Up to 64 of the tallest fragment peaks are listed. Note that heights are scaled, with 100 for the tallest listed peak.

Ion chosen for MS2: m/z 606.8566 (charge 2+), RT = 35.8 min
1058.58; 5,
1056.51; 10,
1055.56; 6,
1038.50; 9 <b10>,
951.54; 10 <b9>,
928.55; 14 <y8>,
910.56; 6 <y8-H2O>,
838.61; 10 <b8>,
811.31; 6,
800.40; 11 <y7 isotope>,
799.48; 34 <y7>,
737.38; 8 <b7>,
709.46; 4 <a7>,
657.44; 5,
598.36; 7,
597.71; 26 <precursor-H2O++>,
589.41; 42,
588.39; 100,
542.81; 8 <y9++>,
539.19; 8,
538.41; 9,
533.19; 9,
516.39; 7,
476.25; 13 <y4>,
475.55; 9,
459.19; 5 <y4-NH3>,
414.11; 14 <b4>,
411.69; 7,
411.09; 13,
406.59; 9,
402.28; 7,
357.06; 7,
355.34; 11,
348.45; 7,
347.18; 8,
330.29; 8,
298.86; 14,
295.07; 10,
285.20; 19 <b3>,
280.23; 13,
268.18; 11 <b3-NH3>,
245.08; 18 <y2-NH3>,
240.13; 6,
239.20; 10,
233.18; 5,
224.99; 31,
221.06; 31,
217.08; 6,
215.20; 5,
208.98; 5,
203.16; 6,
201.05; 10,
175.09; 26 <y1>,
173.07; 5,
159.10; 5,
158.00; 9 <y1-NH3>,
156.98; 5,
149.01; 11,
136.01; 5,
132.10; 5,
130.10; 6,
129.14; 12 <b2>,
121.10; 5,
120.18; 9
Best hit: GAREPLITLSR
Probability correct: 99%
Modified residues: none
Calculated mass: 1211.6986 Da
Source protein: Transcription termination/antitermination protein NusA (nusA, I7G703)
Species: Mycolicibacterium smegmatis

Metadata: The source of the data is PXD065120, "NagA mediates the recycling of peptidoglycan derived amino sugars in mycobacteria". Taxon: Mycolicibacterium smegmatis. Experimental condition: material: whole cells; medium: Middlebrook 7H9; time: mid-exponential phase (OD600 0.8); genotype: nagA deletion mutant. Digestion: trypsin. Run on Orbitrap Fusion. Fragment tolerance: 0.5 m/z.